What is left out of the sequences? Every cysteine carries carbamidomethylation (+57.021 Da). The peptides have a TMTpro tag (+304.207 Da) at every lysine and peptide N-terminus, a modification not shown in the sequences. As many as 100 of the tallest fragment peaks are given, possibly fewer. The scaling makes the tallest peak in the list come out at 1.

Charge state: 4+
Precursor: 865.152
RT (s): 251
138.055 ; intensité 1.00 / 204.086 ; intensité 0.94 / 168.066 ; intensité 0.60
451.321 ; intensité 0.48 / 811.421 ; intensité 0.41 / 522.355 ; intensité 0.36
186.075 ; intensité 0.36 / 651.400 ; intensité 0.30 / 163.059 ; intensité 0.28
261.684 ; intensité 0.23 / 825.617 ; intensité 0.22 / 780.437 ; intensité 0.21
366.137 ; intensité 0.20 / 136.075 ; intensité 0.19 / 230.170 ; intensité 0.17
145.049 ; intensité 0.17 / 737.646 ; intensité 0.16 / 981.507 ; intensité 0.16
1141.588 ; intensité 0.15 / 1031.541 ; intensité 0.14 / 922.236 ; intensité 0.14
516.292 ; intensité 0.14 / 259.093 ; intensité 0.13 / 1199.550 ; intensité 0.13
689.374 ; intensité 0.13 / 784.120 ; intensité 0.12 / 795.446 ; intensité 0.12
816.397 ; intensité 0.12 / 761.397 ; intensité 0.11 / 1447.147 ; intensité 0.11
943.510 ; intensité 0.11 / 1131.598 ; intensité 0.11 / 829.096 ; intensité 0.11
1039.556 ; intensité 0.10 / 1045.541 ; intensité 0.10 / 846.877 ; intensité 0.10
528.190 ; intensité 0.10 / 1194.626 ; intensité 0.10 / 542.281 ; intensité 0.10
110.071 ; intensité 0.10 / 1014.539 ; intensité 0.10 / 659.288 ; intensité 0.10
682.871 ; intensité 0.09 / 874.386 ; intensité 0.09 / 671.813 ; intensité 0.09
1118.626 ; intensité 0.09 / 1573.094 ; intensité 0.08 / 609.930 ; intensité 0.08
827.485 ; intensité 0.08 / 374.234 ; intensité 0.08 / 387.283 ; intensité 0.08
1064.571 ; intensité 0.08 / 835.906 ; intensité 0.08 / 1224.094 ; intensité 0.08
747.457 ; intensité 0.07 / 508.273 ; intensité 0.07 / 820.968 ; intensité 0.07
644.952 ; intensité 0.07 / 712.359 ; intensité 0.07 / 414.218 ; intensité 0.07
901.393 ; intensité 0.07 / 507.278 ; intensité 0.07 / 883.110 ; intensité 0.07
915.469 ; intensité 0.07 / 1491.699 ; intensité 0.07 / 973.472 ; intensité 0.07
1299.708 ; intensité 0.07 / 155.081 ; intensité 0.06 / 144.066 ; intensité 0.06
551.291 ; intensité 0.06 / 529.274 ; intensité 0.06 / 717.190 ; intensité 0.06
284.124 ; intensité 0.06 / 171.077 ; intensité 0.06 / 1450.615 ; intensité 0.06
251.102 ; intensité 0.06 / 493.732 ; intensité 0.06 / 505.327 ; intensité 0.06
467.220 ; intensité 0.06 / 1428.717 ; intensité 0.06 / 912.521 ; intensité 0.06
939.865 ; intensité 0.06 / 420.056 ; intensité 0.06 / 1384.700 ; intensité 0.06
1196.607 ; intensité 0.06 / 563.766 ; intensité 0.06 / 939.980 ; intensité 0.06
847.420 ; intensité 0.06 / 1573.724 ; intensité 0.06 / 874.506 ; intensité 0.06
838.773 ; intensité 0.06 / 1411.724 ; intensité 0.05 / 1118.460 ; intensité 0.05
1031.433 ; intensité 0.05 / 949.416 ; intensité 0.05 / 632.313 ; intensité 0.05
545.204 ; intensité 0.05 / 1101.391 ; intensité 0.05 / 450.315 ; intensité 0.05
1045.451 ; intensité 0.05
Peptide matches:
1. TVLEN[Glycan:HexNAc2Hex6]STSYEEAK | probable, 90%
Modifications: an N-glycan of composition HexNAc2Hex6 on N5; Elemental formula: C130[13C]14H235N19[15N]4O72; Theoretical neutral mass: 3456.5786 Da; Protein: Acid ceramidase (ASAH1, Q13510); Species: Homo sapiens; Order taken from the database: T1-V2, L3-E4, N5-S6, T7-S8
Labelled peaks:
imm(Y)	136.075
HexNAc fragment	138.055
HexNAc fragment	144.066
HexNAc-2H2O	168.066
HexNAc-H2O	186.075
HexNAc	204.086
int. SY	251.102
int. EE	259.093
y2 2+	261.684
HexHexNAc	366.137
y1	451.321
b2	505.327
y2	522.355
Hex2HexNAc	528.190
y3	651.400
b4	747.457
Y1 3+	761.397
y4	780.437
Y2 3+	829.096
Y3 3+	883.110
y5	943.510
y7	1131.598
Y1 2+	1141.588
b10	1428.717

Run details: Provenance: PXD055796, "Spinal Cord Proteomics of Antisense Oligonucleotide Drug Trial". The sample originates from Homo sapiens. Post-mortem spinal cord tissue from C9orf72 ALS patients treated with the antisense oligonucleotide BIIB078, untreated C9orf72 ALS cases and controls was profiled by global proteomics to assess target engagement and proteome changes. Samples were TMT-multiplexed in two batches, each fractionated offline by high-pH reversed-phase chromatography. Digestion was done with trypsin. Mass spectrometer: Orbitrap Astral. Fragmentation method: HCD.